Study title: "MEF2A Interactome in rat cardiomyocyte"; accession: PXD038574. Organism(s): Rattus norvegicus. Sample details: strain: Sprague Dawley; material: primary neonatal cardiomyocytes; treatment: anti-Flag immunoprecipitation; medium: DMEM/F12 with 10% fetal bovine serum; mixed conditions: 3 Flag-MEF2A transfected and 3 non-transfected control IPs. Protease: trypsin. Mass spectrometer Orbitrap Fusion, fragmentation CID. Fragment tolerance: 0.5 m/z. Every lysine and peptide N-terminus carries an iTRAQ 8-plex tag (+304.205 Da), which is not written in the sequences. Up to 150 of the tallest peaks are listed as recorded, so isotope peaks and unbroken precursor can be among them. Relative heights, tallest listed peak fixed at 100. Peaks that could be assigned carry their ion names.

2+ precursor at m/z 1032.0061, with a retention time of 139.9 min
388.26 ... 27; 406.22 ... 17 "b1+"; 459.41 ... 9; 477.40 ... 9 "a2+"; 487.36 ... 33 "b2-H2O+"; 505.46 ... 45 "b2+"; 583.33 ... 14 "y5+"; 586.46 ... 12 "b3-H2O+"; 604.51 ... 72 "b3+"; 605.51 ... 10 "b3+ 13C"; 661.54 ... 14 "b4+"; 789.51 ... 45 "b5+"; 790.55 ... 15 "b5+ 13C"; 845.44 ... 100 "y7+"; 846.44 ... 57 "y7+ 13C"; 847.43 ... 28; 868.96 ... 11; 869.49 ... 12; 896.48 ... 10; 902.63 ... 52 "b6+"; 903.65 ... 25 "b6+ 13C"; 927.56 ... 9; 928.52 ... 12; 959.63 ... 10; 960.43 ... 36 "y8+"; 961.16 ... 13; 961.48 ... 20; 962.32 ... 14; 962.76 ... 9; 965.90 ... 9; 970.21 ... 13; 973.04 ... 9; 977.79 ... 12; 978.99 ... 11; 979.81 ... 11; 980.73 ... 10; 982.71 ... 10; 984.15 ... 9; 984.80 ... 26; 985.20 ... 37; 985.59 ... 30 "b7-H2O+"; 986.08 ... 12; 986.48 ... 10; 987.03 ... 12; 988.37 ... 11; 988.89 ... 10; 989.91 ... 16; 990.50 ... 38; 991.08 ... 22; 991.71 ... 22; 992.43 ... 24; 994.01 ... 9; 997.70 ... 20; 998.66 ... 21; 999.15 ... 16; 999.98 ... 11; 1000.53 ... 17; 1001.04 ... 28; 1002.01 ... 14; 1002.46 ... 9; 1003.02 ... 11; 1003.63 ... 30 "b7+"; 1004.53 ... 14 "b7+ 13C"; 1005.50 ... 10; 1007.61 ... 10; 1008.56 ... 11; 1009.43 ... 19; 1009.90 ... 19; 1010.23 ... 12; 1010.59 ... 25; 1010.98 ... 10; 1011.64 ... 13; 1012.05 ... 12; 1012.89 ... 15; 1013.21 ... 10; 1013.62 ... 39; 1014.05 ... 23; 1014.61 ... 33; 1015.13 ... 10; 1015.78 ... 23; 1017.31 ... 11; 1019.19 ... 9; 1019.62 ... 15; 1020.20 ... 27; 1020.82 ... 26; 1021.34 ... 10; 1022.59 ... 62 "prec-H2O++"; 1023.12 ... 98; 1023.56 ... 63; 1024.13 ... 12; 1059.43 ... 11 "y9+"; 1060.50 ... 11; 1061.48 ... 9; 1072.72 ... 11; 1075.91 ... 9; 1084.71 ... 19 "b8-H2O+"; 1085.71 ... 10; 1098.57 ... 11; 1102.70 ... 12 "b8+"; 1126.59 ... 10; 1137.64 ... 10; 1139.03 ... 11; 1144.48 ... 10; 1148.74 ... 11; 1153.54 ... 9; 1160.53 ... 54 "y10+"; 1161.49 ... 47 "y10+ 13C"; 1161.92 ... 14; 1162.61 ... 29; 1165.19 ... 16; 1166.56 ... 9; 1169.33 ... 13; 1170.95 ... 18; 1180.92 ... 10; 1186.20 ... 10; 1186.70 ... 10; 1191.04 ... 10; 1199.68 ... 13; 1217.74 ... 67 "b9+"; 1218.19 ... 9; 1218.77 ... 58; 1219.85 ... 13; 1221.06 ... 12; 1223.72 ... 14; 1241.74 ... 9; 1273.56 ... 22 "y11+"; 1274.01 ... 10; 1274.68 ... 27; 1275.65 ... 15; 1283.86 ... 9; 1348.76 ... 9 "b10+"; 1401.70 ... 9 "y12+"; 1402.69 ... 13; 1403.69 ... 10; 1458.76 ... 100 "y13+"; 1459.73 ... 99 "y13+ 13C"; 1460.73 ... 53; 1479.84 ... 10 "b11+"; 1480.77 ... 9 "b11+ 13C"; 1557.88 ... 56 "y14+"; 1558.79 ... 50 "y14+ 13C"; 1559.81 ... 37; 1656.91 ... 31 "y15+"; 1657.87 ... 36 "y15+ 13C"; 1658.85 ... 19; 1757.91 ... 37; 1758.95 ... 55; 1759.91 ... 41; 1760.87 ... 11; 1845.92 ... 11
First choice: TVVGQITVDMMYGGMR with an M+1 precursor
Conf.: 0.40